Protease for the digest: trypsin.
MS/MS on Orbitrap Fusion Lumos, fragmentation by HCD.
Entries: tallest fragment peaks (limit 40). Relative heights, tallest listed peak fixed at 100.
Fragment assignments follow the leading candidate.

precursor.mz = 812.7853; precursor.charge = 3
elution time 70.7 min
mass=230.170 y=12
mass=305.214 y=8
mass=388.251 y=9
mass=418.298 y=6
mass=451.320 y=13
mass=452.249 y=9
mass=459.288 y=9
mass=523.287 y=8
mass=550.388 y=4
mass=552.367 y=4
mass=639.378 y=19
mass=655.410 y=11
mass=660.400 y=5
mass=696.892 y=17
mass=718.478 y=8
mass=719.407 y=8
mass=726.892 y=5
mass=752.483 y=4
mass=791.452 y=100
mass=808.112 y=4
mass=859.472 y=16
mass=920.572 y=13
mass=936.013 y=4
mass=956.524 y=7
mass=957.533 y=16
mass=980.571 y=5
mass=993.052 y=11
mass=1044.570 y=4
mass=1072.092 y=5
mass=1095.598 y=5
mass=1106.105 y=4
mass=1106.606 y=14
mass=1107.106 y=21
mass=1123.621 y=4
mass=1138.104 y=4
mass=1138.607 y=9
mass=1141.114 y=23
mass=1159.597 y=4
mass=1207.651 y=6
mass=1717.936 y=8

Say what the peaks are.
mz,ion
791.452,prec-CH4SO+++
639.378,y9++
696.892,y10++
859.472,y13++
957.533,y15++
920.572,y6+
451.320,y1+
993.052,y16++
655.410,b4-CH4SO+
452.249,b1+
459.288,b2-CH4SO+
719.407,b4+
305.214,cleaved tag
1717.936,y13+
523.287,b2+
980.571,b7-CH4SO+
1095.598,b8-CH4SO+
552.367,y2+
752.483,y4+
1044.570,b7+
1159.597,b8+

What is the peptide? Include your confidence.
(+304.21)-M(+15.99)APVPLDDSNRPASLTK(+304.21)
Conf.: secure